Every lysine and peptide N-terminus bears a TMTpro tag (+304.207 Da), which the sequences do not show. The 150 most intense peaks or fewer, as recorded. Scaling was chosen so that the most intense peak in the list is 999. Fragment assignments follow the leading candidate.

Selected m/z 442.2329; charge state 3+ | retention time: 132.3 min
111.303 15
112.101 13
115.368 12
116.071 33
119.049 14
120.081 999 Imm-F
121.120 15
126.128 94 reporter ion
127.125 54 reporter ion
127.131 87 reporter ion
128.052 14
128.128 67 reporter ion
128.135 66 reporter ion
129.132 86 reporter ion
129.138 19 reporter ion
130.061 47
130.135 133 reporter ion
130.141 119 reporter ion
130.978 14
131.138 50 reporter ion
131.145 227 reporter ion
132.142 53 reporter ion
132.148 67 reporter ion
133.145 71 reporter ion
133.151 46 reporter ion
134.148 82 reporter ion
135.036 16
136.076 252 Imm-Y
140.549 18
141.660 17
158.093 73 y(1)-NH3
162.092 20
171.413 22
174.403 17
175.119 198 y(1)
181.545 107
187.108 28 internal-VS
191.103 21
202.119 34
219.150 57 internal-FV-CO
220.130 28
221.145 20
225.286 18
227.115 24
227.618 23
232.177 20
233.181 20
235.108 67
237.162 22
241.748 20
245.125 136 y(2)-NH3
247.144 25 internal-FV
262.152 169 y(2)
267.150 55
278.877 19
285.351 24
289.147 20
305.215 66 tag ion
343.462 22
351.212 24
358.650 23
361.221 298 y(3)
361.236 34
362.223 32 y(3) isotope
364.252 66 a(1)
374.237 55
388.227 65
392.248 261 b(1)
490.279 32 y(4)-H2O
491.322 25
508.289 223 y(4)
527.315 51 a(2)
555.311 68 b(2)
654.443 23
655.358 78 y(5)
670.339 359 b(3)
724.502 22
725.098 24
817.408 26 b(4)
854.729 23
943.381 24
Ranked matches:
* SYDFFVSR (very strong)
Elemental formula: C56[13C]7H90N12[15N]2O17 | Theoretical neutral mass: 1323.6784 Da | Mass error: -1.1 ppm | Matched intensity: 80% | Backbone bonds with an ion: 7 of 7 | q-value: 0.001 | From protein: Protein EFR3 homolog B (Efr3b, Q6ZQ18) | Location: 138-145 | Taxon: Mus musculus | Observed mass: 1323.677 Da | Order not shown by the fragments: none

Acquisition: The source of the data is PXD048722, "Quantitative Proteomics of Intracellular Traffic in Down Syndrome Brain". The sample was taken from Mus musculus. Recorded for this sample: strain: Ts65Dn x B6C3F1 offspring; material: cerebral cortex synaptic fraction; extract: Triton-insoluble synaptic fraction. Peptides were generated by digestion with trypsin. The data come from Orbitrap Fusion.